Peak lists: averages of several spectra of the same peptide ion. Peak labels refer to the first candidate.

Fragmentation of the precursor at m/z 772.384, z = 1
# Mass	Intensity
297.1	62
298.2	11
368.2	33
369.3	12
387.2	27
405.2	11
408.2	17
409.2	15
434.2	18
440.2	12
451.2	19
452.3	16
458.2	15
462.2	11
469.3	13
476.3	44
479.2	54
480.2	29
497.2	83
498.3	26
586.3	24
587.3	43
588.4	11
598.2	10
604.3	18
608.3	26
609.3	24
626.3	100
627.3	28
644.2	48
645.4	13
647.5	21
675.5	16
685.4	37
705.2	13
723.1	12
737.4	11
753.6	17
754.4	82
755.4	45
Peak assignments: 297.1 b3, 368.2 b4, 387.2 y3-H2O, 405.2 y3, 458.2 y4-H2O, 476.3 y4, 479.2 b5-H2O, 497.2 b5, 498.3 b5 M+1, 586.3 y5-H2O, 587.3 y5-NH3, 588.4 y5-NH3 M+1, 604.3 y5, 608.3 b6-H2O, 626.3 b6, 627.3 b6 M+1, 754.4 prec-H2O
Top hit: PAQAEEK
Chance of being right: 99%
Molecular formula: C32H53N9O13; Intensity explained: 61%; Species: Escherichia coli; Residues whose order the peaks leave open: P1-A2

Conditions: The sample is from Escherichia coli. Fragmentation used: CID. Fragment m/z values are accurate only to about 0.5.